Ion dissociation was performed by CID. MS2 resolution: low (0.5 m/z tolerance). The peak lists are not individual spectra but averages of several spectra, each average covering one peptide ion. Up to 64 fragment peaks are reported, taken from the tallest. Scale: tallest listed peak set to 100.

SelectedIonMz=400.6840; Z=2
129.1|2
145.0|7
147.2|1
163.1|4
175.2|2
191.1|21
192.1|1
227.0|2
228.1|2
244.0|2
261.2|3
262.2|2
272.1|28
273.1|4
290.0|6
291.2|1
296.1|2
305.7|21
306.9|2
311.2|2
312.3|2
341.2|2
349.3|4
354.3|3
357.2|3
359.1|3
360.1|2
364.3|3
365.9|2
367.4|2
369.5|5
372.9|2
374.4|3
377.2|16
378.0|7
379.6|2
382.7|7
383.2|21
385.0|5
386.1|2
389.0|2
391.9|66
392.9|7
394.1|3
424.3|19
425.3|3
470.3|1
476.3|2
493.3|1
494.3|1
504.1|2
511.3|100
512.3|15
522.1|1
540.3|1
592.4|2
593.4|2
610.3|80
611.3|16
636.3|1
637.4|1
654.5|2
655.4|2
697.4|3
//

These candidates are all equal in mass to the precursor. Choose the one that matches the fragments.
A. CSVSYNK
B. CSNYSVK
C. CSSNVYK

A, namely CSVSYNK. Number of matched b and y ions: 13 for A, 7 for B and 9 for C.

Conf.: firm
Fragment ions:
y2: 261.2
y3: 424.3
y4: 511.3
y5: 610.3
y5 2+: 305.7
y6: 697.4
b2: 191.1
b4: 377.2
b3-H2O: 272.1
b4-H2O: 359.1
a2: 163.1
p-H2O 2+: 391.9
y3 isotope: 425.3
y4 isotope: 512.3
y5 isotope: 611.3